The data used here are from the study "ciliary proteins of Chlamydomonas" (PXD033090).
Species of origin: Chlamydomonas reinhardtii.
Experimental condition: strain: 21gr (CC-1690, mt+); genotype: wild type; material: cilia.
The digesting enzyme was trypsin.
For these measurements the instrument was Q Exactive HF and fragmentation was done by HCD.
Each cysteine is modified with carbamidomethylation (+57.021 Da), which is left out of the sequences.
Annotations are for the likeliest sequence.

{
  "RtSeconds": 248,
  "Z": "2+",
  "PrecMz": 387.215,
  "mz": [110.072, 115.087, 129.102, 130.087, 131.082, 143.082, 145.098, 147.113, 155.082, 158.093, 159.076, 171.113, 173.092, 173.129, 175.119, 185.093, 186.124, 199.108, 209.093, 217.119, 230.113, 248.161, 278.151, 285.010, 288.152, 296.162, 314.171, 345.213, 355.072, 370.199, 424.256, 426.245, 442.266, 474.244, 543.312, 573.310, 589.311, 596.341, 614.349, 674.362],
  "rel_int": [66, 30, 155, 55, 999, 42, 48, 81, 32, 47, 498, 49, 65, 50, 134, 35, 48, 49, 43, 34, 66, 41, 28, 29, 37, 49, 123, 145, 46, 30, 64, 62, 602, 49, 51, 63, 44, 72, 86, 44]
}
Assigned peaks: 147.113: y_1; 248.161: y_2; 345.213: y_3; 442.266: y_4; 543.312: y_5; 614.349: y_6; 159.076: b_2; 230.113: b_3; 129.102: y_1-18; 130.087: y_1-17; 424.256: y_4-18; 596.341: y_6-18; 131.082: a_2; 115.087: int AA-28; 143.082: int AA; 145.098: int AT-28; 155.082: int AT-18; 171.113: int TP-28; 173.092: int AT; 199.108: int TP; 278.151: int TPP-18; 296.162: int TPP
Putative peptide: SAATPPTK with an M+1 precursor 0.90
PTMs: none
Elemental formula: C33H57N9O12
Measured neutral mass: 772.415 Da (M+1 peak)